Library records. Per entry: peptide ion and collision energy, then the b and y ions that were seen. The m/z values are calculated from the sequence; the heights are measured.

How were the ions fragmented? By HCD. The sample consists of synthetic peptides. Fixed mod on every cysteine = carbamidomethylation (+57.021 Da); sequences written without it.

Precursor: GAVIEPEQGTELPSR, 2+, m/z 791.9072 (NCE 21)
175.119 6 y1
228.134 216 b3
262.151 5 y2
341.218 193 b4
359.204 213 y3
470.261 439 b5
472.288 63 y4
508.754 3 y9^2
557.280 311 y10^2
567.314 8 b6
601.330 19 y5
621.802 112 y11^2
678.344 169 y12^2
696.356 15 b7
702.378 18 y6
727.878 56 y13^2
759.400 78 y7
824.415 35 b8
881.436 8 b9
887.458 30 y8
982.484 12 b10
1016.501 18 y9
1111.527 30 b11
1113.553 999 y10
1224.611 111 b12
1242.596 290 y11
1355.680 52 y12
1408.695 6 b14

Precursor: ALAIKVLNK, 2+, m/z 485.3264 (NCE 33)
147.113 277 y1
185.128 999 b2
256.166 657 b3
261.156 291 y2
301.205 89 y5^2
357.747 103 y6^2
369.250 167 b4
374.240 317 y3
393.266 570 y7^2
449.808 386 y8^2
473.308 450 y4
596.413 133 b6
601.403 679 y5
709.497 83 b7
714.487 384 y6
785.524 816 y7
823.540 34 b8
898.608 31 y8

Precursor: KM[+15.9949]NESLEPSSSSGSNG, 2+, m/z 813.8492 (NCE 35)
190.082 329 y2
276.138 86 b2
277.114 109 y3
334.136 92 y4
390.181 21 b3
421.168 139 y5
473.221 27 b8^2
508.200 99 y6
519.223 128 b4
595.232 83 y7
606.255 90 b5
682.264 42 y8
719.339 273 b6
779.317 999 y9
848.382 987 b7
908.359 63 y10
945.435 26 b8
1032.467 90 b9
1119.499 52 b10
1206.531 34 b11

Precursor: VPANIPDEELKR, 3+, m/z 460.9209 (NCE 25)
175.119 41 y1
197.128 148 b2
208.653 31 y3^2
268.166 19 b3
273.174 14 y4^2
303.214 14 y2
337.695 137 y5^2
382.208 20 b4
416.298 37 y3
443.735 268 y7^2
495.293 43 b5
500.277 69 y8^2
545.341 19 y4
557.299 148 y9^2
592.817 605 y10^2
641.344 999 y11^2
674.383 23 y5
707.372 39 b7
886.463 218 y7

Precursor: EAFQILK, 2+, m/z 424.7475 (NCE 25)
147.113 977 y1
201.087 123 b2
251.173 20 y4^2
260.197 924 y2
324.708 614 y5^2
348.155 4 b3
360.226 51 y6^2
373.281 999 y3
476.214 19 b4
501.340 663 y4
589.298 10 b5
648.408 616 y5
719.445 84 y6

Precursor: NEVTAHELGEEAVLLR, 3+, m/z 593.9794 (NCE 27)
175.119 62 y1
244.093 401 b2
250.681 26 y4^2
286.200 11 y5^2
288.203 102 y2
326.656 4 b6^2
343.161 136 b3
350.721 12 y6^2
391.177 37 b7^2
401.287 293 y3
415.243 5 y7^2
444.209 12 b4
447.719 10 b8^2
476.230 10 b9^2
500.355 277 y4
540.751 47 b10^2
571.393 297 y5
605.273 78 b11^2
633.346 198 y11^2
640.791 38 b12^2
668.865 115 y12^2
690.326 11 b13^2
700.435 187 y6
719.388 513 y13^2
768.923 999 y14^2
781.348 38 b7
833.444 98 y15^2
886.499 213 y8
894.432 43 b8
951.453 31 b9
999.583 84 y9
1080.496 37 b10
1128.626 62 y10
1209.538 19 b11
1265.685 7 y11
1280.575 21 b12
1379.644 4 b13

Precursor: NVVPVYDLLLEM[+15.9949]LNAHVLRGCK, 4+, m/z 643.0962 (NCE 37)
147.113 241 y1
214.119 999 b2
313.187 460 b3
364.165 77 y3
470.761 78 y8^2
519.606 82 y13^3
520.266 131 y4
584.324 189 y10^2
633.350 229 y5
657.842 97 y11^2
722.363 191 y12^2
732.419 295 y6
778.905 296 y13^2
835.447 120 y14^2
869.477 307 y7
891.990 154 y15^2
940.515 161 y8
949.503 208 y16^2
1031.035 203 y17^2
1054.557 244 y9
1167.641 168 y10